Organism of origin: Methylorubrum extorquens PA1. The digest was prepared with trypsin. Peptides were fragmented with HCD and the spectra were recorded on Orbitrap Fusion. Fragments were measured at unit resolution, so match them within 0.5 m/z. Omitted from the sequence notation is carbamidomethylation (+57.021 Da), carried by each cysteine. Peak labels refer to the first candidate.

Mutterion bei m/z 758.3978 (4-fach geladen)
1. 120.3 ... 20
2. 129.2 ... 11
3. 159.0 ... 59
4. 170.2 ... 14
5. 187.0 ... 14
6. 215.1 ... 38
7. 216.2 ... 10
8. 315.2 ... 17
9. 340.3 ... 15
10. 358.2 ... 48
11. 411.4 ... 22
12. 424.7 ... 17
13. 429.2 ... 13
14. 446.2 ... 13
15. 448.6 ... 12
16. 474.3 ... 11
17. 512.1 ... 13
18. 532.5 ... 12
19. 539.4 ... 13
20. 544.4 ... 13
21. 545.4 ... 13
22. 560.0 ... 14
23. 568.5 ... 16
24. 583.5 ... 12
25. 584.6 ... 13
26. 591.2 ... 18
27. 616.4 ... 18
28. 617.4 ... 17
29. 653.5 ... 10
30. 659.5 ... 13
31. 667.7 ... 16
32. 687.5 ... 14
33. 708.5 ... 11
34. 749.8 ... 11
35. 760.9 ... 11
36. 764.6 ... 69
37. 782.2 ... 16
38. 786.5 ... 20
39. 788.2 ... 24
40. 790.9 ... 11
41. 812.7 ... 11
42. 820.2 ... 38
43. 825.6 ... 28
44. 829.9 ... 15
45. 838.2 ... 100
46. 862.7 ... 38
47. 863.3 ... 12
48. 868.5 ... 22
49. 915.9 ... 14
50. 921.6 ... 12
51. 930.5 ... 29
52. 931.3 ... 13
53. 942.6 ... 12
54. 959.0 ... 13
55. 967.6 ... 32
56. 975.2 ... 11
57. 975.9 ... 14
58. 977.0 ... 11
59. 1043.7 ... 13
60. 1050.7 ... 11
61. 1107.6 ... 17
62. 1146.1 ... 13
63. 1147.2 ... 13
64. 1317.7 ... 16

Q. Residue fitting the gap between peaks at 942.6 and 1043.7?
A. The difference is 101.1, which corresponds to threonine (T), residue mass 101.0.

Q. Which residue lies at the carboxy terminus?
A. Lysine, K.

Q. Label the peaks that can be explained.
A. {"y3+": 358.2, "y5+": 568.5, "y8+": 942.6, "y9+": 1043.7, "y13++": 760.9, "y15++": 838.2, "y17++": 975.9, "y22+++": 825.6, "b3+": 429.2, "b14++": 812.7, "y3-H2O+": 340.3, "a2+": 215.1, "immonium W": 159.0}

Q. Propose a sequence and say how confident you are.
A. ELWQLAPNKFEPGLVQHTMGWPLPNK, probability 99%

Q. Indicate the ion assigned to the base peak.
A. m/z 838.2 represents y15++, namely the last 15 residues (PGLVQHTMGWPLPNK), charge 2+.